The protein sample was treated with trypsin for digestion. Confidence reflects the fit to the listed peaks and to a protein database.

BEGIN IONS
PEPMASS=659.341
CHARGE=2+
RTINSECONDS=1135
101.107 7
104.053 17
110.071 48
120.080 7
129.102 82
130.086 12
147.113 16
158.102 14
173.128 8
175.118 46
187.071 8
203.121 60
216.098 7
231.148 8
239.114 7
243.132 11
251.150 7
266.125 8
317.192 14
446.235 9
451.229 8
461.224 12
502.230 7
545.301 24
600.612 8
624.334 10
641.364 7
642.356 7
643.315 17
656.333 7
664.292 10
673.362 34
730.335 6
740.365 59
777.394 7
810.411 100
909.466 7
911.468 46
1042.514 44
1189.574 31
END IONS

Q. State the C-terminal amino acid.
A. Arginine [R].

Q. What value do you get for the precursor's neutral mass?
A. That works out to 1316.667 Da: (m/z − 1.00728) × 2.

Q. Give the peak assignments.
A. y1 175.118 | y3 317.192 | y4 446.235 | y5 545.301 | y6 673.362 | y7 810.411 | y8 911.468 | y9 1042.514 | y10 1189.574 | y6-NH3 656.333 | a1 101.107 | TH internal 239.114 | HQ internal 266.125 | immonium M 104.053 | immonium H 110.071 | immonium F 120.080

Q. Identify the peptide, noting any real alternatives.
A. KFMTHQVEAAR
Confidence: 0.99

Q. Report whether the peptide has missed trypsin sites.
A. 1 found, after K1.